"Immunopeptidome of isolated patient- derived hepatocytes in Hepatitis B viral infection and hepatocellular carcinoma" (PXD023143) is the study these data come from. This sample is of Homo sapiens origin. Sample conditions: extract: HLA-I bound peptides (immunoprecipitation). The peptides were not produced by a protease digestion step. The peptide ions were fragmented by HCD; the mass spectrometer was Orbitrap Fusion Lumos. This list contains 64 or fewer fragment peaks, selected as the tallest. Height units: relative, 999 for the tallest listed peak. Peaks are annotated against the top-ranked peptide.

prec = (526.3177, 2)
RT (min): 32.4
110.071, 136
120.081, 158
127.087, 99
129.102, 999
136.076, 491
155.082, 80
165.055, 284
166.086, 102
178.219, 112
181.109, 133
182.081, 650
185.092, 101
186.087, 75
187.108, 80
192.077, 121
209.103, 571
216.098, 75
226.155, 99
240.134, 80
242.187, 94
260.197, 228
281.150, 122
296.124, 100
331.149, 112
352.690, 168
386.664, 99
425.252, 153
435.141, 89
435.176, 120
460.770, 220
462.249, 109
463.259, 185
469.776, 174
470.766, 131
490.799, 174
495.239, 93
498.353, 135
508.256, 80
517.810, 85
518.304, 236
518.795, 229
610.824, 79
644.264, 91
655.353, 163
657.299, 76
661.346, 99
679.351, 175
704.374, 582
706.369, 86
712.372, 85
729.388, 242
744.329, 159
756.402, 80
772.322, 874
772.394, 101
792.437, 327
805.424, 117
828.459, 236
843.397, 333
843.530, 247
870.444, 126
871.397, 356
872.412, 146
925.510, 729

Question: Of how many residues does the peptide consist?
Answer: Residues: 9.

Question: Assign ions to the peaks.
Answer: 110.071: immonium H, 181.109: a(2), 209.103: b(2), 242.187: y(2)-H2O, 260.197: y(2), 460.770: b(8)++, 490.799: y(8)++, 661.346: b(6)-H2O, 679.351: b(6), 792.437: b(7), 843.530: y(7)

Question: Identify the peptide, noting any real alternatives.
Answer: AHQDKVIKI
Assignment confidence: near certain, 99%